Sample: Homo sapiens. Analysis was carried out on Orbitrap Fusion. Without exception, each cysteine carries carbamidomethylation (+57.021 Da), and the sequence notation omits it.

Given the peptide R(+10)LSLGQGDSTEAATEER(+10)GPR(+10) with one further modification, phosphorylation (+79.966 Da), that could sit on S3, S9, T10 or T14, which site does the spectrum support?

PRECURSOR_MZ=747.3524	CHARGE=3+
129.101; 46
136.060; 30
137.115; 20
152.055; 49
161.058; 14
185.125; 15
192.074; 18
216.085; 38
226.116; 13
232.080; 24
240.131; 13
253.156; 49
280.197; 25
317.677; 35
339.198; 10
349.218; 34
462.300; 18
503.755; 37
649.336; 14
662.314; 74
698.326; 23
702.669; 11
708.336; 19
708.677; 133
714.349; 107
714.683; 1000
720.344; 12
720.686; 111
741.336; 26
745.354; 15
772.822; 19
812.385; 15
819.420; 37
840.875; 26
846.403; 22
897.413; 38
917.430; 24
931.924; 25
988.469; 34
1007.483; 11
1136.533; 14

It is on S3, making the peptide R(+10)LS(ph)LGQGDSTEAATEER(+10)GPR(+10). The site that agrees with y12^2 at 662.314, y16^2 at 840.875 and y17^2 at 897.413 is S3 and not S9. S3 fits y12^2 at 662.314, y16^2 at 840.875 and y17^2 at 897.413; the alternative, T10, fails to. It is S3, and not T14, that fits y9^2 at 503.755, y12^2 at 662.314 and y17^2 at 897.413.

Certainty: 99%
Matched peaks: 185.125: y1, 253.156: y4^2, 280.197: b2, 317.677: y5^2, 339.198: y3, 349.218: b3-H3PO4, 462.300: b4-H3PO4, 503.755: y9^2, 662.314: y12^2, 714.683: precursor-H3PO4^3, 741.336: precursor-H2O^3, 745.354: b6, 819.420: b8-H3PO4, 840.875: y16^2, 897.413: y17^2, 931.924: y18-H3PO4^2, 1136.533: b11-H3PO4